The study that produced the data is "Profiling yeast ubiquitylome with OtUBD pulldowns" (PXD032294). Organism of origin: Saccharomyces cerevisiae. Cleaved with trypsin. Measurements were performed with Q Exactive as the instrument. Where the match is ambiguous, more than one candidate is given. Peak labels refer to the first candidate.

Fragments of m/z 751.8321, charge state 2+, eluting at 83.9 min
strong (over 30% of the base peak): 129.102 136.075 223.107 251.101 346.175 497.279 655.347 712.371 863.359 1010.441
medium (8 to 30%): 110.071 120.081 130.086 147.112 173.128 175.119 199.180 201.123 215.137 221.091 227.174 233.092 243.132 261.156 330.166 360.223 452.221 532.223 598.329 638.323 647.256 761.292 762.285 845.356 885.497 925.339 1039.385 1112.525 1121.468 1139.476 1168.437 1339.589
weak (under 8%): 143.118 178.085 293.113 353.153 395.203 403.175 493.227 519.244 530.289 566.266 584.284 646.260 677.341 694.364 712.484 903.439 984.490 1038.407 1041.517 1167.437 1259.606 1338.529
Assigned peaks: 147.112 y1; 261.156 y2; 360.223 y3; 497.279 y4; 598.329 y5; 655.347 y6; 712.371 y7; 863.359 y8; 1010.441 y9; 1139.476 y10; 1339.589 y12; 251.101 b2; 493.227 b4; 129.102 y1-H2O; 130.086 y1-NH3; 638.323 y6-NH3; 694.364 y7-H2O; 845.356 y8-H2O; 1121.468 y10-H2O; 233.092 b2-H2O; 346.175 b3-H2O; 1338.529 b12-H2O; 223.107 a2; 173.128 internal SI-CO; 201.123 internal SI; 215.137 internal IE-CO; 243.132 internal IE; 330.166 internal SIE; 353.153 internal GGTH; 395.203 internal GTHV; 452.221 internal THVN; 110.071 immonium H; 120.081 immonium F; 136.075 immonium Y
Call: YSIEFC[Trioxidation]GGTHVNK (90%)
Formula: C64H95N17O23S; Calculated monoisotopic mass: 1501.6507 Da; Mass error: -0.7 ppm; Matched intensity: 72%; Bond coverage: 12 of 12; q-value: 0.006; Species: Saccharomyces cerevisiae; Measured neutral mass: 1501.650 Da; Order not fixed by the main ion series: none